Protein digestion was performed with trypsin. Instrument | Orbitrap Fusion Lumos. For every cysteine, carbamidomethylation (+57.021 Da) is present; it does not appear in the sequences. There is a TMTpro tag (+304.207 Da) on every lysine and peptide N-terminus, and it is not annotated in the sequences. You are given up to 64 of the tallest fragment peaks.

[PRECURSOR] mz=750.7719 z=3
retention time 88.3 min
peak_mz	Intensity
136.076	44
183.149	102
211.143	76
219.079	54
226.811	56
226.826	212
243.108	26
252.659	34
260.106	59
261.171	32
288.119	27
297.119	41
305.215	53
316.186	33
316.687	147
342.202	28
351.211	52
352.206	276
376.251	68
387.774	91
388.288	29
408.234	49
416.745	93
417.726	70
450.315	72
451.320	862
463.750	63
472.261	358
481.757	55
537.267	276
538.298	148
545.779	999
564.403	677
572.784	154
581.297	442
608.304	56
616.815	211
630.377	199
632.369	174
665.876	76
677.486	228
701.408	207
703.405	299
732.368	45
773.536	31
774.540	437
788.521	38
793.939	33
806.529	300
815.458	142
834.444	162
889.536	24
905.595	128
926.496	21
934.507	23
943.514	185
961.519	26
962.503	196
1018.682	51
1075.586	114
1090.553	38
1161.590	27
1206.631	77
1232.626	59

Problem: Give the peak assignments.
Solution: 451.32 -> y1; 564.40 -> y2; 677.49 -> y3; 806.53 -> y4; 905.60 -> y5; 1018.68 -> y6; 630.38 -> b3; 701.41 -> b4; 815.46 -> b5; 943.51 -> b6; 1090.55 -> b7; 1161.59 -> b8; 1232.63 -> b9; 788.52 -> y4-H2O; 926.50 -> b6-NH3; 342.20 -> internal-LVE; 305.22 -> whole tag

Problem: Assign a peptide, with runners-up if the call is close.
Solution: PLDANQM[Oxidation]AALVELLK
Confidence: near certain, 99%